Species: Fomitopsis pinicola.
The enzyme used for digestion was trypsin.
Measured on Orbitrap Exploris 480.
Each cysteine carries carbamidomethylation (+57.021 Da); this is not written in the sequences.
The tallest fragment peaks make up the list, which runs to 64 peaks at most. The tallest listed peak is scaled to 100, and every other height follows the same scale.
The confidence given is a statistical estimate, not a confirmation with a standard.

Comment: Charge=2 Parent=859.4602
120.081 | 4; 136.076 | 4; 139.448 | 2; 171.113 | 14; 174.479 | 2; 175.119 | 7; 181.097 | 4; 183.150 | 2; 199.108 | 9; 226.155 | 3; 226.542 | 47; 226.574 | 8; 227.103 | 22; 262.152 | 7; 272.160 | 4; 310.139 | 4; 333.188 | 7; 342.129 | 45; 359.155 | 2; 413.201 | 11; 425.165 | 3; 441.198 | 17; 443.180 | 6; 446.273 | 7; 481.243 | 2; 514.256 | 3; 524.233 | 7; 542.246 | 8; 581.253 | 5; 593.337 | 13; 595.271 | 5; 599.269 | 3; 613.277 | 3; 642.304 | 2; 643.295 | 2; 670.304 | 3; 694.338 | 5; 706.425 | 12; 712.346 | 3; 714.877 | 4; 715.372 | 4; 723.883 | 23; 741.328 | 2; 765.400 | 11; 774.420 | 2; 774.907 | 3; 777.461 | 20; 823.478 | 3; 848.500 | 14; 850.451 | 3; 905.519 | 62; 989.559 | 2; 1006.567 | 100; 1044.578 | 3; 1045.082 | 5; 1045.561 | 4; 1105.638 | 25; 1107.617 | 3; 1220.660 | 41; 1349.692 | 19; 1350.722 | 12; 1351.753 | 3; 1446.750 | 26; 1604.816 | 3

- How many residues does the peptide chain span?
  A total of 17 residues.

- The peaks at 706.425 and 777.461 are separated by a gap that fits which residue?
  It works out to 71.036, which fits alanine (A) (residue mass 71.037).

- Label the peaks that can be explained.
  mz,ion
175.12,y1
262.15,y2
333.19,y3
446.27,y4
593.34,y5
706.43,y6
777.46,y7
848.50,y8
905.52,y9
1006.57,y10
1105.64,y11
1220.66,y12
1349.69,y13
1446.75,y14
723.88,y14^2+
1604.82,y16
171.11,b2
272.16,b3
613.28,b6
712.35,b7
714.88,y14-H2O^2+
715.37,y14-NH3^2+
765.40,y15-H2O^2+
595.27,b6-H2O
694.34,b7-H2O
850.45,prec-H2O^2+
181.10,TP-H2O internal
199.11,TP internal
227.10,PE internal
342.13,PED internal
441.20,PEDV internal
443.18,TPED internal
542.25,PEDVT internal
599.27,PEDVTG internal
120.08,imm F

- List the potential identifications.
  IGTPEDVTGAAIFLASR, probability 0.99